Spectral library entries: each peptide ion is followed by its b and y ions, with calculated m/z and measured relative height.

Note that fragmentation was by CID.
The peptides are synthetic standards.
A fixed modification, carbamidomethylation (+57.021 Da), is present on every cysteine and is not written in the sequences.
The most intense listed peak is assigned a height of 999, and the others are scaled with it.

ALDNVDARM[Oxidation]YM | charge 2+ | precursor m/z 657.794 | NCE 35
1165.531	62 b10
1130.460	173 y9
1015.434	111 y8
1002.467	271 b9
901.391	123 y7
855.432	136 b8
802.322	999 y6
699.331	74 b7
687.295	185 y5
628.294	160 b6
622.276	123 y10^2
616.258	469 y4
583.269	703 b10^2
565.734	247 y9^2
513.267	358 b5
508.220	74 y8^2
501.737	210 b9^2
460.157	99 y3
451.199	37 y7^2
428.220	12 b8^2
414.198	74 b4
401.665	25 y6^2
313.122	111 y2
300.155	62 b3

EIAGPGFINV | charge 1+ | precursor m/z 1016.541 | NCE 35
899.462	220 b9
785.419	619 b8
774.414	579 y8
703.377	999 y7
672.335	310 b7
646.356	519 y6
525.267	40 b6
492.282	10 y4
345.213	10 y3

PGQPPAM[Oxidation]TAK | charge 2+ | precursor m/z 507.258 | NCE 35
916.456	40 y9
867.403	20 b9
731.376	999 y7
634.323	90 y6
537.270	10 y5
466.233	20 y4
430.221	30 y8^2
380.193	40 b4
366.191	20 y7^2
319.198	10 y3
317.665	50 y6^2
283.140	430 b3
155.081	20 b2

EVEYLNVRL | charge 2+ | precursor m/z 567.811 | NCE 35
1003.521	40 b8
906.504	250 y7
847.420	70 b7
777.462	280 y6
748.351	20 b6
634.308	100 b5
614.398	559 y5
521.224	50 b4
503.290	699 y8^2
502.264	420 b8^2
501.314	999 y4
453.756	120 y7^2
389.235	40 y6^2
387.271	230 y3
358.161	70 b3
288.203	410 y2
229.118	80 b2